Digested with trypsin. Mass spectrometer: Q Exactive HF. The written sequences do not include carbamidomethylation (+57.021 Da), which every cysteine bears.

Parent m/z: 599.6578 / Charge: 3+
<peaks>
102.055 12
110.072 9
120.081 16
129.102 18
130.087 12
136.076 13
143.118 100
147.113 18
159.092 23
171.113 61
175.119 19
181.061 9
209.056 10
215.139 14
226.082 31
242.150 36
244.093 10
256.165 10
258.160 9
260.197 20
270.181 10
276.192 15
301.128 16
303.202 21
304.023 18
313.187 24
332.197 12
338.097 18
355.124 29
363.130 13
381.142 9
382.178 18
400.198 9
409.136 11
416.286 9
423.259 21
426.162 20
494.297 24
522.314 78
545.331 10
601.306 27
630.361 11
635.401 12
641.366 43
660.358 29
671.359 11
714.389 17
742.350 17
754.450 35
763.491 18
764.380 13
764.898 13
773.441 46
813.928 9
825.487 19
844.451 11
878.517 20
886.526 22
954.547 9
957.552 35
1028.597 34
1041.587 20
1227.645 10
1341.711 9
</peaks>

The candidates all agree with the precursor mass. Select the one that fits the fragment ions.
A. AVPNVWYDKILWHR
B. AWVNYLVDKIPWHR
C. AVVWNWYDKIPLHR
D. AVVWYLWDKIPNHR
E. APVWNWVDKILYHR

AVVWNWYDKIPLHR, labeled C.

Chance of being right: 99%
Annotation:
mz,ion
175.119,y1 +R
522.314,y4 +PLH
635.401,y5 +I
763.491,y6 +K
878.517,y7 +D
1041.587,y8 +Y
1227.645,y9 +W
1341.711,y10 +N
671.359,y10++
813.928,y12++ +VW
171.113,b2 +AV
270.181,b3 +V
143.118,a2
400.198,internal VWN
110.072,imm. H
136.076,imm. Y
159.092,imm. W